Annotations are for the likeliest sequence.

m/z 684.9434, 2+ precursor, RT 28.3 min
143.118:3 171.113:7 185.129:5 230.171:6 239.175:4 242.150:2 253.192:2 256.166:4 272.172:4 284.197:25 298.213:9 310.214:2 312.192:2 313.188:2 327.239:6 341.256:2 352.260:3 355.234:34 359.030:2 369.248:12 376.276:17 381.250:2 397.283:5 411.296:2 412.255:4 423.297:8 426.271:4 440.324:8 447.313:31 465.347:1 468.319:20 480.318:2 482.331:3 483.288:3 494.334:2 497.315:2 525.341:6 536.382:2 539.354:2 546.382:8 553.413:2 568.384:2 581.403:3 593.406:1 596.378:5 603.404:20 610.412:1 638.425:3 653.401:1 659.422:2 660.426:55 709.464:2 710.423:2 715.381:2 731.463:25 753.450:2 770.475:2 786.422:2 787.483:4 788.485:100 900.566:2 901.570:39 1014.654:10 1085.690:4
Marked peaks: y1 +K[TMT6plex] 376.276 | y2 +A 447.313 | y3 +V 546.382 | y4 +G 603.404 | y5 +G 660.426 | y6 +A 731.463 | y7 +G 788.485 | y8 +L 901.570 | y9 +L 1014.654 | y10 +A 1085.690 | b2 +AV 171.113 | b3 +L 284.197 | b4 +A 355.234 | b5 +L 468.319 | b6 +L 581.403 | b7 +G 638.425 | b8 +A 709.464 | a2 143.118 | a4 327.239 | a5 440.324 | a6 553.413 | int LA 185.129 | int LGA 242.150 | int LAL 298.213 | int VLAL 397.283 | int LALL 411.296 | intact tag 230.171
Best candidate: AVLALLGAGGVAK[TMT6plex], secure, 99%
Chemical formula: C60[13C]4H114N15[15N]O16
Precursor mass error: +1.4 ppm
Share of listed intensity explained: 81%
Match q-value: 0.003

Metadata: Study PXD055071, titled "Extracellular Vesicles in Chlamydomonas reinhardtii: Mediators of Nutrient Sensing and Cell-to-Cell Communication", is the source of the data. Taxonomy: Chlamydomonas reinhardtii. Recorded for this sample: material: extracellular vesicles from culture medium. Digestion: trypsin. Run on Orbitrap Fusion, fragmented with HCD.